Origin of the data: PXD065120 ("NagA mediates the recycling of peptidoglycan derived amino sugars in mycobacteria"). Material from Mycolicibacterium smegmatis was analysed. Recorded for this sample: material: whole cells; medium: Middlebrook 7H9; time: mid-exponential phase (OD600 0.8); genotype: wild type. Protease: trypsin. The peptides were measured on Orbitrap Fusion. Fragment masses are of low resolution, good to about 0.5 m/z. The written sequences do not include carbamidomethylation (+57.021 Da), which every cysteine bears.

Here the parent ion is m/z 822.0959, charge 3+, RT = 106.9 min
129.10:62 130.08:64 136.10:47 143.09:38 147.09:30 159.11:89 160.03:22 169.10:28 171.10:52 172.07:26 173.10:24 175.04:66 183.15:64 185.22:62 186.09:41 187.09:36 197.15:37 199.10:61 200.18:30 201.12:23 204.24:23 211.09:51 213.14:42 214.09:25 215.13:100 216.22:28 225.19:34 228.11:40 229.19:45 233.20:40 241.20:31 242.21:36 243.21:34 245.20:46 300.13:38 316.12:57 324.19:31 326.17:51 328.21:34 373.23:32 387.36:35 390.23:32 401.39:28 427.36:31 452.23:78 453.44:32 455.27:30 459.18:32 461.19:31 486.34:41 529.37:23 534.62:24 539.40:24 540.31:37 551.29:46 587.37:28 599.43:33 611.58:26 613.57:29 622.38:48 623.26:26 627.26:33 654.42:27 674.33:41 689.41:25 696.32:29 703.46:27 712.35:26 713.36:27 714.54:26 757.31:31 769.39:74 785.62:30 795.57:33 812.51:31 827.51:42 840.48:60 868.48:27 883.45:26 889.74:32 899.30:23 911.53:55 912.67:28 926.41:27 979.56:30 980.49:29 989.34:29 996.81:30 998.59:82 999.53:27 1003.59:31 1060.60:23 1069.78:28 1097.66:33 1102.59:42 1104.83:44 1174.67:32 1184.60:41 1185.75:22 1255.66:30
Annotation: imm. W 159.11; y9+ 998.59; y3+ 452.23; y6+ 769.39; y1+ 175.04; y7+ 840.48; y8+ 911.53; y5+ 622.38; imm. Y 136.10; y4+ 551.29; y10+ 1184.60; y21++ 1097.66; b9+ 812.51; b4-H2O+ 324.19; y11+ 1255.66; b8-NH3+ 696.32; y8+ isotope 912.67; b8+ 713.36; y9+ isotope 999.53; b10+ 883.45; b12-H2O++ 539.40; y10+ isotope 1185.75
Top hit: QAAASVGQVALVNAWSAAFAVYNR, probability 99%
Theoretical neutral mass: 2463.2659 Da
Precursor mass error: -0.0 ppm
Intensity explained: 26%
Bonds covered: 14 of 23
Taxon: Mycolicibacterium smegmatis
Measured neutral mass: 2463.266 Da
Stretches of unproven order: Q1-A3, A4-Q8, L11-N13, Y22-N23